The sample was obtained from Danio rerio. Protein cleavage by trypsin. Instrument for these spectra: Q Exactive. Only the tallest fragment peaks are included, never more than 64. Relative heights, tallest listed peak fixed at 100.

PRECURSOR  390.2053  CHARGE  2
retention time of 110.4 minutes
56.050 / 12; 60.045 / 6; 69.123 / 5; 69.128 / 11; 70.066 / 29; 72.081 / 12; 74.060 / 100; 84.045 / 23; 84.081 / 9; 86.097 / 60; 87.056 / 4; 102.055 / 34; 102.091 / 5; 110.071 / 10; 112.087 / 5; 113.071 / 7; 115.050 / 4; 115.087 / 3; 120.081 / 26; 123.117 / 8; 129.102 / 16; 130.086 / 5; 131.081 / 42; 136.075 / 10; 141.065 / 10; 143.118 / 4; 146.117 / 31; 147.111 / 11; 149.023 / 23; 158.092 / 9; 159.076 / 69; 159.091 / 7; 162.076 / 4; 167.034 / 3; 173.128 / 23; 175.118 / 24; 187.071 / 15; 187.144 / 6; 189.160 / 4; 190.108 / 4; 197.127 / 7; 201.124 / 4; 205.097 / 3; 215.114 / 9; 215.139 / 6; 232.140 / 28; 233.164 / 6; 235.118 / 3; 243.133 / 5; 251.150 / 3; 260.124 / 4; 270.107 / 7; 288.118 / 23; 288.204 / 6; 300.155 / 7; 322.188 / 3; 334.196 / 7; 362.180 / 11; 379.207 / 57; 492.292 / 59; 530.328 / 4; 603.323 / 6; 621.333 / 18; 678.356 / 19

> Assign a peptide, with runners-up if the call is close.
{"TGELFGR": 0.99}

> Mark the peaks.
y1 175.118 | y2 232.140 | y3 379.207 | y4 492.292 | y5 621.333 | y6 678.356 | b2 159.076 | b3 288.118 | y1-NH3 158.092 | y2-NH3 215.114 | y3-NH3 362.180 | y5-H2O 603.323 | b2-H2O 141.065 | b3-H2O 270.107 | a1 74.060 | a2 131.081 | a3 260.124 | int. GE 187.071 | int. FG 205.097 | int. EL-CO 215.139 | int. EL 243.133 | int. GEL 300.155 | immonium E-H2O 84.045 | immonium L/I 86.097 | immonium E 102.055 | immonium R-NH3 112.087 | immonium F 120.081

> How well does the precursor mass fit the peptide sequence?
Since the calculated m/z is 390.2060, the error works out to -1.7 ppm.

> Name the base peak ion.
It is a1 at m/z 74.060: the first residue (T), charge 1+, minus CO.

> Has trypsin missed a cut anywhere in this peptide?
There are none.